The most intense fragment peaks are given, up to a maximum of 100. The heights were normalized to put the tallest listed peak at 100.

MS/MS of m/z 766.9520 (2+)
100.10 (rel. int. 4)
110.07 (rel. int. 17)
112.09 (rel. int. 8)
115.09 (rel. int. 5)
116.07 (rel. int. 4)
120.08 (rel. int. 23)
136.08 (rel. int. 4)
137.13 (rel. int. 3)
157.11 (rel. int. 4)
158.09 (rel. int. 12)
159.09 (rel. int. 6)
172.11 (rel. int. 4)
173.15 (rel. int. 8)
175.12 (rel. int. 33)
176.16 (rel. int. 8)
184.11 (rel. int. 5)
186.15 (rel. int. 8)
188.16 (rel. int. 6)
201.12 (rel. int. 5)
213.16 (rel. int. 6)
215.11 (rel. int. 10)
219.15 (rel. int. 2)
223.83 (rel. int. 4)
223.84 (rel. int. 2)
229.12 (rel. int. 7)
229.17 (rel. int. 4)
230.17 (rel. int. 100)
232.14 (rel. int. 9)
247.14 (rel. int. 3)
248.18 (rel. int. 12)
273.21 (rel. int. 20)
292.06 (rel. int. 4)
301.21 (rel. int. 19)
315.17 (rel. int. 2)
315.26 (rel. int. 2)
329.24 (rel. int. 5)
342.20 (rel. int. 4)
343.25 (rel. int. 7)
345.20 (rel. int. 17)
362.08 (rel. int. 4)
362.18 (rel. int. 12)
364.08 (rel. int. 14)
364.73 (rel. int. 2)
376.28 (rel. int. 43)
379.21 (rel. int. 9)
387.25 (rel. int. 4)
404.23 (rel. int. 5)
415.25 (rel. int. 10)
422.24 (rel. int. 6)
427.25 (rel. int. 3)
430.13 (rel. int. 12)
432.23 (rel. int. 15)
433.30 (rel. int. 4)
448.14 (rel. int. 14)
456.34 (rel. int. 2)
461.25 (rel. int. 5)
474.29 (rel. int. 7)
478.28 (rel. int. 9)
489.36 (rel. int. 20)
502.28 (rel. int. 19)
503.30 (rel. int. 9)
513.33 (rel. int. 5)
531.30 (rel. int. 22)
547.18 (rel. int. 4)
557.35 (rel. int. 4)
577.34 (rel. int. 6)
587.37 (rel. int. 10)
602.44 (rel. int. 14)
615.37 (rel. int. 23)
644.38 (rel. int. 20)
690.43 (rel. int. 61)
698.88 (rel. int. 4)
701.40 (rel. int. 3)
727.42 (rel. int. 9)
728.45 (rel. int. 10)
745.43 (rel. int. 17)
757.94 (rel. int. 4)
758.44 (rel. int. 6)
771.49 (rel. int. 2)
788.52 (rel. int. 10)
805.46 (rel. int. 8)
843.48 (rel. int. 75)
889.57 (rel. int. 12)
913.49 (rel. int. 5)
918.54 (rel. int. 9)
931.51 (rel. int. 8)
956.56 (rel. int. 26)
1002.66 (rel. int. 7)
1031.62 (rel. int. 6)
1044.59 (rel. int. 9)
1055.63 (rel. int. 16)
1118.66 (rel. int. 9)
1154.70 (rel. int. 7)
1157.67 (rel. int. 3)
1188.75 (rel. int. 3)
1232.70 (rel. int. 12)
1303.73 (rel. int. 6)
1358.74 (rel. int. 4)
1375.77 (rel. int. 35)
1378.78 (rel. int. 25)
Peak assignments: 112.09 [imm. R-NH3]; 120.08 [imm. F]; 157.11 [y1-H2O]; 158.09 [y1-NH3]; 175.12 [y1]; 201.12 [SL internal]; 213.16 [LV internal]; 215.11 [y2-NH3]; 219.15 [VF-CO internal]; 229.12 [LD internal]; 230.17 [tag ion]; 232.14 [y2]; 247.14 [VF internal]; 273.21 [a1]; 301.21 [b1]; 315.17 [NSL internal]; 342.20 [LLD internal]; 362.18 [y3-NH3]; 379.21 [y3]; 387.25 [a2]; 415.25 [b2]; 427.25 [DLVV internal]; 461.25 [y4-NH3]; 474.29 [a3]; 478.28 [y4]; 502.28 [b3]; 577.34 [y5]; 587.37 [a4]; 615.37 [b4]; 690.43 [y6]; 728.45 [b5]; 758.44 [precursor-NH3 2+]; 805.46 [y7]; 843.48 [b6]; 918.54 [y8]; 956.56 [b7]; 1031.62 [y9]; 1055.63 [b8]; 1118.66 [y10]; 1154.70 [b9]; 1232.70 [y11]
Best match: [TMT6plex]-ANSLLDLVVFGR
Match probability: 99%
Elemental formula: C67[13C]4H118N17[15N]O19; Matched intensity: 55%; Bond coverage: 11 of 11; From protein: Succinate dehydrogenase [ubiquinone] flavoprotein subunit, mitochondrial (Sdha, Q8K2B3); Protein's organism: Mus musculus; Residues the ladder does not order: none

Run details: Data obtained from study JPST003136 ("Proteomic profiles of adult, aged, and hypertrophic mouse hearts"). The specimen is from Mus musculus. Sample conditions: strain: C57BL/6J; material: heart left ventricle. Digestion was done with trypsin. Spectra were recorded on Q Exactive using HCD fragmentation.